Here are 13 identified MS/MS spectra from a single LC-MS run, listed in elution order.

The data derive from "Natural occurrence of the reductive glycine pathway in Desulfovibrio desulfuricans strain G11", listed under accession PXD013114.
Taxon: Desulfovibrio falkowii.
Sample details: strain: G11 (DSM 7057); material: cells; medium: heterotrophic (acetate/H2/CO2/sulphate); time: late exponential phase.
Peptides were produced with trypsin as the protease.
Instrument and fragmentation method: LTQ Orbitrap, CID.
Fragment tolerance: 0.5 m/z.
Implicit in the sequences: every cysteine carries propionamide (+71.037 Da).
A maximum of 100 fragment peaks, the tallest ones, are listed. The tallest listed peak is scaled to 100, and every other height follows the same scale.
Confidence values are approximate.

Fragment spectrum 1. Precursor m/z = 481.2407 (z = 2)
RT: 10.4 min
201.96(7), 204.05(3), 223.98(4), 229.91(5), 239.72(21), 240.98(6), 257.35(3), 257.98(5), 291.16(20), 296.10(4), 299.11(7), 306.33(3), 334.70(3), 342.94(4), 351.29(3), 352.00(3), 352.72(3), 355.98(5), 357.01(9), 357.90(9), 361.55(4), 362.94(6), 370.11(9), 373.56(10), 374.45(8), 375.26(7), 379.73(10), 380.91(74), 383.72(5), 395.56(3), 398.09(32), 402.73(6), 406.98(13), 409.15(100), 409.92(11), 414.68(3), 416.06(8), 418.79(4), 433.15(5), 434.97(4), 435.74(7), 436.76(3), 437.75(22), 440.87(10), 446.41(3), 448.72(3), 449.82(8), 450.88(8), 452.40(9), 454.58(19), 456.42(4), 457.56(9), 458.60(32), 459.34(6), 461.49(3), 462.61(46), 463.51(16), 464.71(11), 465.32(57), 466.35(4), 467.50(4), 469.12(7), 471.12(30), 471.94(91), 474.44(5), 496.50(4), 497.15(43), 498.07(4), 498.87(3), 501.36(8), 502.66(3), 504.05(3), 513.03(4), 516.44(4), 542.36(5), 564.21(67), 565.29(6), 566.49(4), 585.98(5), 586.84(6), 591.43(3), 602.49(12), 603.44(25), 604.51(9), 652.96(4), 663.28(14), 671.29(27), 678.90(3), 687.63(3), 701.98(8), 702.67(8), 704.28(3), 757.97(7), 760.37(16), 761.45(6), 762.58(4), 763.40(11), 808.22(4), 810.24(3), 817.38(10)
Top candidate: SGGPVVCSGK (0.99)
Formula: C39H68N12O14S
Bonds covered: 8 of 9
Source protein: Serine protease 1 (PRSS1, P00760)
Residues: 200-209
Peptide ends: one end was not made by the enzyme
Fragment annotation:
mz,ion
201.96,b3
204.05,y2
291.16,y3
299.11,b4
370.11,a5
380.91,y7(2+)
398.09,b5
409.15,y8(2+)
437.75,y9(2+)
465.32,y4
466.35,y4 isotope
471.94,p-H2O(2+)
497.15,b6
498.07,b6 isotope
564.21,y5
565.29,y5 isotope
663.28,y6
671.29,b7
760.37,y7
761.45,y7 isotope
817.38,y8

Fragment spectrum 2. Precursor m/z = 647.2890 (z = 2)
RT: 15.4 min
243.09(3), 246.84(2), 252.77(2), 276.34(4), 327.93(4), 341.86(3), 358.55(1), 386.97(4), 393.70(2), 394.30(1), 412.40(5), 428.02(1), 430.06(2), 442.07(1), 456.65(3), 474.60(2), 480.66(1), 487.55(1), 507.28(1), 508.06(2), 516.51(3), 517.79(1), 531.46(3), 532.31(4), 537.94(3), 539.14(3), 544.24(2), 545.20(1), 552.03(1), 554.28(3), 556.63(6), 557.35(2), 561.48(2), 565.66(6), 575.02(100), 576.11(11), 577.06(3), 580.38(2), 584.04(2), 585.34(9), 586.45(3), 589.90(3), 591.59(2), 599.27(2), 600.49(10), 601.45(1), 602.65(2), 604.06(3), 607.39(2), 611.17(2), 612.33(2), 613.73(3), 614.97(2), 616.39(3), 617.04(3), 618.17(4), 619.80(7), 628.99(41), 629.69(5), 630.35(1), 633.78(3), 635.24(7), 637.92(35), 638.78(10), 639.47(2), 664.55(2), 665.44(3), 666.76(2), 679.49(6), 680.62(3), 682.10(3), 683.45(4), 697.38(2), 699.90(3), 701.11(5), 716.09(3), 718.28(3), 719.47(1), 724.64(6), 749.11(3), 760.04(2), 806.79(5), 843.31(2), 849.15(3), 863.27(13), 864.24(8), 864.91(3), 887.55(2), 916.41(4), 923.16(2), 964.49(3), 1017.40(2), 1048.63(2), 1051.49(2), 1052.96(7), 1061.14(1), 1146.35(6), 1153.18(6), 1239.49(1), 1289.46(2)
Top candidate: GSPSTGGCPAMEK isolated at M+1 (0.99)
Formula: C51H85N15O20S2
Bonds covered: 7 of 12
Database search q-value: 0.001
Source protein: Proline--tRNA ligase (proS, A0ABQ0E8L8)
Residues: 242-254
Fragment annotation:
mz,ion
430.06,b5
544.24,b7
575.02,y5 or y11(2+)
637.92,p-H2O(2+)
718.28,b8
719.47,b8 isotope
749.11,y6
863.27,y8
864.24,y8 isotope
964.49,y9
1017.40,b11
1051.49,y10
1146.35,b12

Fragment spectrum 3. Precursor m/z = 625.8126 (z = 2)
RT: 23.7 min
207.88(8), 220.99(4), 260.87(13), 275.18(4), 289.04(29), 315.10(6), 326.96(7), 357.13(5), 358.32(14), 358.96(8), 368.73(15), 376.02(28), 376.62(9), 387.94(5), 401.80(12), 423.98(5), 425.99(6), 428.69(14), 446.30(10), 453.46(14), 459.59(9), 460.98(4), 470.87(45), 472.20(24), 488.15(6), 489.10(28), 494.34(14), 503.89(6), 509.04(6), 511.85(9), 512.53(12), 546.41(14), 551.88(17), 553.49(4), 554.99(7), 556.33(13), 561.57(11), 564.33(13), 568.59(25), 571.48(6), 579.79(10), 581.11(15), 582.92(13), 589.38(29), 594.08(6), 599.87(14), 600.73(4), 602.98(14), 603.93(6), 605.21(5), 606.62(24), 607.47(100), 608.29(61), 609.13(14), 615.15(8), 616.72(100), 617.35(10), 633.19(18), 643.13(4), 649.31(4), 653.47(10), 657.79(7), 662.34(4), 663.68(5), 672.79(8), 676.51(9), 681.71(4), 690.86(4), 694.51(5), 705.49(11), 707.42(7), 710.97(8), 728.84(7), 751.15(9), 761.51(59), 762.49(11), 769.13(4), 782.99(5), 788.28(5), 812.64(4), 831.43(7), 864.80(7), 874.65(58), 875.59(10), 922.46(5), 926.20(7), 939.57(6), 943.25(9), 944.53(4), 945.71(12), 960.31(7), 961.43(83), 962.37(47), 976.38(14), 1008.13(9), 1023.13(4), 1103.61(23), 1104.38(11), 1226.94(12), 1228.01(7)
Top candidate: NCSIQSTGLQK isolated at M+1 (0.99)
Formula: C50H88N16O19S
Bonds covered: 7 of 10
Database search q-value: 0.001
Source protein: biotin carboxylase (Defa_22240, A0ABQ0EAZ8)
Residues: 251-261
Fragment annotation:
mz,ion
260.87,a2
275.18,y2
289.04,b2
358.96,b3-NH3
376.02,b3
472.20,b4-NH3
489.10,b4
546.41,y5
616.72,p-H2O(2+)
617.35,b5
633.19,y6
761.51,y7
762.49,y7 isotope
788.28,b7-NH3
874.65,y8
875.59,y8 isotope
944.53,y9-NH3
961.43,y9
962.37,y9 isotope
1103.61,b10

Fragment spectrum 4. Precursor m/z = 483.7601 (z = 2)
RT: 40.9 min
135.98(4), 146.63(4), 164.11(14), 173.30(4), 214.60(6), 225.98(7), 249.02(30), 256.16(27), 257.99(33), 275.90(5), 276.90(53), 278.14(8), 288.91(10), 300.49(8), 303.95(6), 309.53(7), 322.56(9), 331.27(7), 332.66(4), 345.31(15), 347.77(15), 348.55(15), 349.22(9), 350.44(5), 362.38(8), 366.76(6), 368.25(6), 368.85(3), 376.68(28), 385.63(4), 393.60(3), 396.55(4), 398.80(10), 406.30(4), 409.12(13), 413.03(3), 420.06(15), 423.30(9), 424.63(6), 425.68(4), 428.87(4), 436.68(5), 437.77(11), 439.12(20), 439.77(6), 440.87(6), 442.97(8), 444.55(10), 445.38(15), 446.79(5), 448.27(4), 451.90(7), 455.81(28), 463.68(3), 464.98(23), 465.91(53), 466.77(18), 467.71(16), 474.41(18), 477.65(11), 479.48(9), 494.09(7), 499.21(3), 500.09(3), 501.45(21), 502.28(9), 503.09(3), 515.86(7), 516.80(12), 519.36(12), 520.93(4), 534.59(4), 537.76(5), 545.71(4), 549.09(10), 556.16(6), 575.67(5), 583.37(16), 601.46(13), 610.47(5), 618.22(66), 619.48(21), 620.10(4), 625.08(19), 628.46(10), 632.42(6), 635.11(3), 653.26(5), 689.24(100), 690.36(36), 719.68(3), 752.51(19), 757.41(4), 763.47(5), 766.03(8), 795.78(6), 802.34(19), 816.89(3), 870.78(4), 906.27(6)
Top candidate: YLAPM(+15.99)GLGK isolated at M+1 (0.95)
Formula: C44H72N10O12S
Bonds covered: 3 of 8
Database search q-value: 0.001
Source protein: Hydrogenase iron-sulfur subunit (Defa_00590, A0ABQ0E4F5)
Residues: 264-272
Fragment annotation:
mz,ion
249.02,a2
276.90,b2
345.31,y7(2+)
474.41,p-H2O(2+)
618.22,y6
689.24,y7
690.36,y7 isotope
802.34,y8

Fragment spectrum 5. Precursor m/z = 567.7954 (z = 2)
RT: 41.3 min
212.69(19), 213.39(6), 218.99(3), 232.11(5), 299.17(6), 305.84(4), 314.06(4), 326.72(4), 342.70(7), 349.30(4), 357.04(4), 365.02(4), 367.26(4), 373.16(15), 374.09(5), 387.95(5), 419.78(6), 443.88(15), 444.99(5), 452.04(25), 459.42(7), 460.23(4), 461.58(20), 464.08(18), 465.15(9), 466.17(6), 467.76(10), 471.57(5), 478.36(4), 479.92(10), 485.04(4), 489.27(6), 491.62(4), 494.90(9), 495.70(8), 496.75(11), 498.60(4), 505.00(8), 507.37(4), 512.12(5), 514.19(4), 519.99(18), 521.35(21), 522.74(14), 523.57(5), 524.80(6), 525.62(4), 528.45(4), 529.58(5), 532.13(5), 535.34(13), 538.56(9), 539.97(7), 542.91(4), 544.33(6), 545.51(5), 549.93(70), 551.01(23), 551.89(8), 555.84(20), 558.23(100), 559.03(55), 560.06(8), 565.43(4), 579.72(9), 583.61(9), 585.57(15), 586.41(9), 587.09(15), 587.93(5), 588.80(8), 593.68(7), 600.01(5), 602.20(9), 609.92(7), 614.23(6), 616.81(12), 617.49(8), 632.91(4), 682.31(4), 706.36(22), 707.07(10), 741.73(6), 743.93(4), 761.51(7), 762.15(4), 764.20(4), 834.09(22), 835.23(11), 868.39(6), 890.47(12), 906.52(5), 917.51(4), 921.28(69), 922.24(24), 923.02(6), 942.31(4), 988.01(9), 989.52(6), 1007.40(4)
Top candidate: VLSQGEFPEK isolated at M+1 (0.95)
Formula: C51H80N12O17
Bonds covered: 6 of 9
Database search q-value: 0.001
Source protein: Sulfate adenylyltransferase (sat, A0ABQ0EAQ0)
Residues: 174-183
Fragment annotation:
mz,ion
373.16,y3
374.09,y3 isotope
485.04,b5
519.99,y4
558.23,p-H2O(2+)
614.23,b6
706.36,y6
834.09,y7
835.23,y7 isotope
921.28,y8
922.24,y8 isotope

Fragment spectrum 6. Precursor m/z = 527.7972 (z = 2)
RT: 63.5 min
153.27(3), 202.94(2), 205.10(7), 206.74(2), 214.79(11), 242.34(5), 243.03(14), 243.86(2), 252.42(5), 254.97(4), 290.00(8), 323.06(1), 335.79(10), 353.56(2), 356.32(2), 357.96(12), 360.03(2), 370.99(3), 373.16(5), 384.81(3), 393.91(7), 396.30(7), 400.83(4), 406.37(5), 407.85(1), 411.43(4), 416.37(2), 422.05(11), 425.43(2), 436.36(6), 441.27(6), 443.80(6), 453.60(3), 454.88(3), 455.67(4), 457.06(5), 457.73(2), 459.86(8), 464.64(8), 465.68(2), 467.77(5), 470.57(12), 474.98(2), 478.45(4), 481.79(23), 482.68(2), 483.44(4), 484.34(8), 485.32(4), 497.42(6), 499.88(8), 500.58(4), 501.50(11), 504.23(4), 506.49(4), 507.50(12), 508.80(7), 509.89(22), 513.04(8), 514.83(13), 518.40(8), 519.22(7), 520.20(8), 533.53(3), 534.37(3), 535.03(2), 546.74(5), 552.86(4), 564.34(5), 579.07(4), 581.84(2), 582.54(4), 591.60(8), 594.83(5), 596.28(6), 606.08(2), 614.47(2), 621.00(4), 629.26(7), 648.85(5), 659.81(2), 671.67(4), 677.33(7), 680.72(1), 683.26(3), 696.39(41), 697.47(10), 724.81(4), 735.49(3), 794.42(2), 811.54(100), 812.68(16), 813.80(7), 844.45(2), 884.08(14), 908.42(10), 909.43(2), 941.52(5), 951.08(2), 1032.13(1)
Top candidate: LEDPEPLLK isolated at M+1 (0.95)
Formula: C48H80N10O16
Bonds covered: 3 of 8
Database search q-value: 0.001
Source protein: Hydrogenase iron-sulfur subunit (Defa_00850, A0ABQ0E4M4)
Residues: 138-146
Fragment annotation:
mz,ion
243.03,b2
357.96,b3
373.16,y3
470.57,y8(2+) or y4
696.39,y6
697.47,y6 isotope
811.54,y7
812.68,y7 isotope

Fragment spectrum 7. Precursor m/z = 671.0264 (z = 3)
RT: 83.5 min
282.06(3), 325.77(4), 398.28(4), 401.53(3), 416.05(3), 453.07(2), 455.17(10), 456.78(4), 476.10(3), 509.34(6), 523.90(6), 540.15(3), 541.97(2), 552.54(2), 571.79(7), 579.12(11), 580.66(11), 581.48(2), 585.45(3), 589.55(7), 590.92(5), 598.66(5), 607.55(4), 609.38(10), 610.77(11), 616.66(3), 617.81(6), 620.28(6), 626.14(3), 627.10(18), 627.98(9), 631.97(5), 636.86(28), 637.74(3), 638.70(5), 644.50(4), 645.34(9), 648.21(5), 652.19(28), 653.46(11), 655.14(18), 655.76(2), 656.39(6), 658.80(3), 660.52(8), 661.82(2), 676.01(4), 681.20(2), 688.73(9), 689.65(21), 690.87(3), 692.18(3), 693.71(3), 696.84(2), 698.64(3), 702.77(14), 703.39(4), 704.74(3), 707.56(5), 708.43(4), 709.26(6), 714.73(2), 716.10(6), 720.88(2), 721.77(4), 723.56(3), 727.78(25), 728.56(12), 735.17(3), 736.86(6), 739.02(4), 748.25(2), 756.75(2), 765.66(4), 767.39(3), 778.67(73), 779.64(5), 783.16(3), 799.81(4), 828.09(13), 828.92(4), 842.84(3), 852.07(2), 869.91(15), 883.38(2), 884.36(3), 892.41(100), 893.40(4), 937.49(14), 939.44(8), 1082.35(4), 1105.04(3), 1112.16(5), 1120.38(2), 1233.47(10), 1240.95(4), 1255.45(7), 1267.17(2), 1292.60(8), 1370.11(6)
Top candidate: LLEVTDTPAAAYHVKEPR isolated at M+1 (0.99)
Formula: C90H144N24O28
Bonds covered: 6 of 17
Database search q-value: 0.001
Fragment annotation:
mz,ion
455.17,b4
580.66,b16(3+)
610.77,y11-H2O(2+)
727.78,y13(2+)
778.67,y14(2+)
828.09,y15(2+)
869.91,b16(2+)
892.41,y16(2+)
1082.35,b11

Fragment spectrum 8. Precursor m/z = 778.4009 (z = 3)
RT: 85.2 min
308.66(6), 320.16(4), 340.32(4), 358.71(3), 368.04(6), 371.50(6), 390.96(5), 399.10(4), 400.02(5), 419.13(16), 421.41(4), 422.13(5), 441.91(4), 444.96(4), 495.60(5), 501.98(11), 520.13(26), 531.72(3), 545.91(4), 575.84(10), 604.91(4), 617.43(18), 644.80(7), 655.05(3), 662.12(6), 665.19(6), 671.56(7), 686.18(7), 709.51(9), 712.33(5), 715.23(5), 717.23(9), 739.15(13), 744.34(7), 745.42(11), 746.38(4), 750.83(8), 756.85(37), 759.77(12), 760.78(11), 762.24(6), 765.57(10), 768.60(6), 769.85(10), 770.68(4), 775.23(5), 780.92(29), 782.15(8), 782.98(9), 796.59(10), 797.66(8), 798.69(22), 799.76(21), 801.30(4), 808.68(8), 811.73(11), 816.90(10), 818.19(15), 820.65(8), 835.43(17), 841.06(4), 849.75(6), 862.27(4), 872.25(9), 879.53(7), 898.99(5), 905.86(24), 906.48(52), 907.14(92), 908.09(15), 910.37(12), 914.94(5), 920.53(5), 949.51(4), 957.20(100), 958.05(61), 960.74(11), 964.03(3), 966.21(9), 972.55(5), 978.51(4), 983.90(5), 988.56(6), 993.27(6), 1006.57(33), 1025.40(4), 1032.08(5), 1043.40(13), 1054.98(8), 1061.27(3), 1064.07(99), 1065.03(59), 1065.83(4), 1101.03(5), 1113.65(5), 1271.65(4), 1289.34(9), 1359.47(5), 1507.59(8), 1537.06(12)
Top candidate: GM(+15.99)DVTPVAQGAPTPETEFVLKK isolated at M+2 (0.99)
Formula: C103H167N25O34S
Bonds covered: 6 of 21
Source protein: inorganic diphosphatase (Defa_15280, A0ABQ0E8F7)
Residues: 30-51
Fragment annotation:
mz,ion
320.16,b3
419.13,b4
520.13,b5
617.43,y5-NH3 or b6
644.80,y11(2+)
745.42,y6-H2O
808.68,y15(2+)
906.48,y17(2+)
957.20,y18(2+)
1006.57,y19(2+)
1043.40,b11
1064.07,y20(2+)

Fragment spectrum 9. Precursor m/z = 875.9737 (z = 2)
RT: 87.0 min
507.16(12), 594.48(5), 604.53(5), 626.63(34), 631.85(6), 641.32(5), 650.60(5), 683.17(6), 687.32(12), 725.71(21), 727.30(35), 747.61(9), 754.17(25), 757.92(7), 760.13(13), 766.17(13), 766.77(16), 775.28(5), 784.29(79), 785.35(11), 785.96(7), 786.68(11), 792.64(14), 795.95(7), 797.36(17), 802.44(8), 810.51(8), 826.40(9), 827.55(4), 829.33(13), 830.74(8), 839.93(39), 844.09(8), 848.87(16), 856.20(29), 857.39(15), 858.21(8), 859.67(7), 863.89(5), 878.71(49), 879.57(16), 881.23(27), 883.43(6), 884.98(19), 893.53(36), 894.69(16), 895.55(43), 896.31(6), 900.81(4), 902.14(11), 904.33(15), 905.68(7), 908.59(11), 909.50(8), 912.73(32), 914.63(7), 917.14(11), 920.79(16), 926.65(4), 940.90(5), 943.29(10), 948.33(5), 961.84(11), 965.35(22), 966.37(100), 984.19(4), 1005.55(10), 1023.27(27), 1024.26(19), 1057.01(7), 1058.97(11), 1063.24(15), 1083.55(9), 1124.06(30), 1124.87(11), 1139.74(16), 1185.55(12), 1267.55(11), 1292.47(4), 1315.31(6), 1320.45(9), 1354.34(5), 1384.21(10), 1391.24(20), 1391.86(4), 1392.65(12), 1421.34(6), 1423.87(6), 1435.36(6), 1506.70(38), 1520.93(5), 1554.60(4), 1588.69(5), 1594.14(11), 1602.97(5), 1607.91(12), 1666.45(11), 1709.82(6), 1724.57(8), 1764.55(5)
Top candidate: GVPSAAEAALVGTPVADPK isolated at M+1 (0.99)
Formula: C77H128N20O26
Bonds covered: 8 of 18
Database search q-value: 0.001
Source protein: Nickel-dependent hydrogenase large subunit (Defa_13760, A0ABQ0E852)
Residues: 504-522
Fragment annotation:
mz,ion
683.17,b8
727.30,y7
754.17,b9
784.29,y8
785.35,y8 isotope
797.36,y17(2+)
883.43,y9
948.33,b11-H2O
966.37,b11
1267.55,y13
1392.65,y15-NH3
1506.70,b17

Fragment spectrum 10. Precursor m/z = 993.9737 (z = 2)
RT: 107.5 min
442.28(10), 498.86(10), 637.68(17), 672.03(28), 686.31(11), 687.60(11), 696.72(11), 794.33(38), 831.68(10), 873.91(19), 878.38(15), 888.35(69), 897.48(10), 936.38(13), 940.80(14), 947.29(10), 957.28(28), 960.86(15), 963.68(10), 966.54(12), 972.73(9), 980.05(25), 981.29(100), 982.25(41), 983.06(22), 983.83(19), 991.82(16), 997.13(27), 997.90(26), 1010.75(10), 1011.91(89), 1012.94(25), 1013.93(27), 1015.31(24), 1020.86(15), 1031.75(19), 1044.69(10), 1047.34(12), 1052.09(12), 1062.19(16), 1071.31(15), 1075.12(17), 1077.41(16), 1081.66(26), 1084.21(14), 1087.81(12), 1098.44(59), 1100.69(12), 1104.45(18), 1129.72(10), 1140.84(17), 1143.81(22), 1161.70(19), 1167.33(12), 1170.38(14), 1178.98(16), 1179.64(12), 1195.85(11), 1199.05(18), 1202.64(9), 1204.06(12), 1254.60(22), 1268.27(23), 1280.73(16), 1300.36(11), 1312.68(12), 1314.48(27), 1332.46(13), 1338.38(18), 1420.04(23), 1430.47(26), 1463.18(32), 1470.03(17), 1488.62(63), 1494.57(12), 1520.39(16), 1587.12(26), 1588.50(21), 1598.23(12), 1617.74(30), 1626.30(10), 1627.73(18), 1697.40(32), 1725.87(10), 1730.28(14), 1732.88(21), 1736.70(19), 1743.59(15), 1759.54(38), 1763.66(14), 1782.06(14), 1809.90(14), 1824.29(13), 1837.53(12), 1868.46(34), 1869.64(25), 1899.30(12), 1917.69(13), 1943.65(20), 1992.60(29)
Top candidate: IDAVVCDDPVAMYYVNK isolated at M+1 (0.99)
Formula: C88H136N20O28S2
Bonds covered: 5 of 16
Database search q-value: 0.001
Source protein: Basic amino acid ABC transporter substrate-binding protein (Defa_19490, A0ABQ0EA18)
Residues: 171-187
Fragment annotation:
mz,ion
686.31,y5
794.33,y13(2+)
888.35,y7
981.29,b9-H2O
982.25,b9-H2O isotope
1098.44,b10
1314.48,y11
1488.62,y12

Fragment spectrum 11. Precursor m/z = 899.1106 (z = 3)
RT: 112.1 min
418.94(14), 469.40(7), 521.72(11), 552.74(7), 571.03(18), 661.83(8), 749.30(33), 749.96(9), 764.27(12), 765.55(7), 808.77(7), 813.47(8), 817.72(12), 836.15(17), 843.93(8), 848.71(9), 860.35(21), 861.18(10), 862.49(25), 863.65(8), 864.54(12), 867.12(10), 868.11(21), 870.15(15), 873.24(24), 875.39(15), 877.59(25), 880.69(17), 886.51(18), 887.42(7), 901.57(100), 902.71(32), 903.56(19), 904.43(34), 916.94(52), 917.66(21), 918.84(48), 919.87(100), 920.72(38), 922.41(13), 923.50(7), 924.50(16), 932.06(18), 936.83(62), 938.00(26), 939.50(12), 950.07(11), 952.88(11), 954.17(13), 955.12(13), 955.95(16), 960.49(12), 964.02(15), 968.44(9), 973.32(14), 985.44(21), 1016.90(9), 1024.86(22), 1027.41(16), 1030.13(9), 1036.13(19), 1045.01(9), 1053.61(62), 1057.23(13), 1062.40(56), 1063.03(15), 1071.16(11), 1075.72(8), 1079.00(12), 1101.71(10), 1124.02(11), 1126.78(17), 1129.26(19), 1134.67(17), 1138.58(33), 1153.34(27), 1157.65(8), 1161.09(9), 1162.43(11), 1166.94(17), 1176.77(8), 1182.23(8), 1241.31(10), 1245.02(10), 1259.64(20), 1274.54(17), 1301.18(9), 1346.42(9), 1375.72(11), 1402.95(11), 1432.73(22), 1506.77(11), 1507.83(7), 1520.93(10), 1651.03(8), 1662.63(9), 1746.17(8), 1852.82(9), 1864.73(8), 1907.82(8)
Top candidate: VASISLPTSCASAGTQCLISGWGNTK isolated at M+1 (0.90)
Formula: C114H188N32O39S2
Bonds covered: 13 of 25
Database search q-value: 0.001
Source protein: Serine protease 1 (PRSS1, P00760)
Residues: 123-148
Fragment annotation:
mz,ion
749.30,y7
860.35,b17(2+)
862.49,y8
863.65,y8 isotope
916.94,b18(2+)
919.87,y17(2+)
1016.90,b20(2+)
1053.61,y20-H2O(2+)
1062.40,y20(2+)
1101.71,b11
1138.58,b22(2+)
1162.43,y22(2+)
1166.94,b23(2+)
1259.64,b13
1274.54,b25(2+)
1506.77,y14
1507.83,y14 isotope

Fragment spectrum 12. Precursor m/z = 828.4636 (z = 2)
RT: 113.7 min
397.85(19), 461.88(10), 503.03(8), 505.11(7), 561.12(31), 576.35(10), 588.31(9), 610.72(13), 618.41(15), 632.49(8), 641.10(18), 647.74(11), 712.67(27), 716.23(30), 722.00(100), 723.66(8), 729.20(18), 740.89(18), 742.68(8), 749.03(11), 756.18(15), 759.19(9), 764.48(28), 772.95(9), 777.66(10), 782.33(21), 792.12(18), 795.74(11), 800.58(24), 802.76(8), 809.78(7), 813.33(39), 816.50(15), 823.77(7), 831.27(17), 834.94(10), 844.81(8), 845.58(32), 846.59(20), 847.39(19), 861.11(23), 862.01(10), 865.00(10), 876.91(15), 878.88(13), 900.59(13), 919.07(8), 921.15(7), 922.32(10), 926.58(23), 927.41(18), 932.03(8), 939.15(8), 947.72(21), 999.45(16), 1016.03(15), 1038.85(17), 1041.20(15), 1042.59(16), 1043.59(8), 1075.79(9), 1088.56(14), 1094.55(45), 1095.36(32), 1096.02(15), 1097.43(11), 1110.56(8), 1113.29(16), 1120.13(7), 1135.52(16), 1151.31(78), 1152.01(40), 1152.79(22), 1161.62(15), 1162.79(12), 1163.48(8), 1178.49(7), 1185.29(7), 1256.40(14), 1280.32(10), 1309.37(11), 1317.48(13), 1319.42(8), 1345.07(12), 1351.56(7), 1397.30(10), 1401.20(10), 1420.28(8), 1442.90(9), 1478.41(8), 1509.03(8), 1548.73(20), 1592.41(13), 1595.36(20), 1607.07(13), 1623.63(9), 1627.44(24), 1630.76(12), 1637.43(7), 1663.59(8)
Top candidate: LVYQGPAPLVAELER isolated at M+1 (0.99)
Formula: C76H123N19O22
Bonds covered: 6 of 14
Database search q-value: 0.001
Source protein: Small ribosomal subunit protein bS6 (rpsF, A0ABQ0E4M1)
Residues: 63-77
Fragment annotation:
mz,ion
561.12,b5
576.35,y11(2+)
641.10,b6-NH3
716.23,y6
722.00,y13(2+)
729.20,b7
922.32,b9-NH3
926.58,y8
1094.55,y10
1095.36,y10 isotope
1151.31,y11
1351.56,b13

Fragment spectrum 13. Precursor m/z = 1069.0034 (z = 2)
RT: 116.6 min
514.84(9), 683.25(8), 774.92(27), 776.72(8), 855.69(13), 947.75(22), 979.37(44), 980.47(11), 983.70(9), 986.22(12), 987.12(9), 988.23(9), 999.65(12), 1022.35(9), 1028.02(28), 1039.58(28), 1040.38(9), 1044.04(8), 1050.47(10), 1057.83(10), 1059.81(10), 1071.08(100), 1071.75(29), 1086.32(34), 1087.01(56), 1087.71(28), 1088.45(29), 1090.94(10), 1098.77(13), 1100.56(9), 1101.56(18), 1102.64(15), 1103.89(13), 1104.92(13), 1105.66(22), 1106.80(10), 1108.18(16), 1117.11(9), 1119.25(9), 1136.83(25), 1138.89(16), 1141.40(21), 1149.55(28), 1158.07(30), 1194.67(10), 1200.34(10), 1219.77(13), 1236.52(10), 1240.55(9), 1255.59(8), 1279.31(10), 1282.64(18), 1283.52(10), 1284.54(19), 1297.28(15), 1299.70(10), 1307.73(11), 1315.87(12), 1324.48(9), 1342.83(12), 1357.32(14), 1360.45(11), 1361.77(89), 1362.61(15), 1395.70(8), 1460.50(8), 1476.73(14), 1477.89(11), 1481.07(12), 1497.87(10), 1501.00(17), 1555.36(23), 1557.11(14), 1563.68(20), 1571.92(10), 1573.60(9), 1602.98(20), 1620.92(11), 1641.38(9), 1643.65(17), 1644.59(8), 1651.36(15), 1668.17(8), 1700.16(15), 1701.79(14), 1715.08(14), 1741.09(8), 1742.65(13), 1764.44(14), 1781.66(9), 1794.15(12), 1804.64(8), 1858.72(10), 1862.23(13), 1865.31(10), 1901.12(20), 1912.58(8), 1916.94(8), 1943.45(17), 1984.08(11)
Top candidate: IEGDASSDPDAVSAFAEDVLK isolated at M+1 (0.85)
Formula: C91H142N22O37
Bonds covered: 5 of 20
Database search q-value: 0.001
Source protein: Flavodoxin (Defa_02390, A0ABQ0E525)
Residues: 126-146
Fragment annotation:
mz,ion
979.37,y9
980.47,y9 isotope
1149.55,y11
1361.77,y13
1362.61,y13 isotope
1476.73,y14
1477.89,y14 isotope
1563.68,y15
1858.72,b19-H2O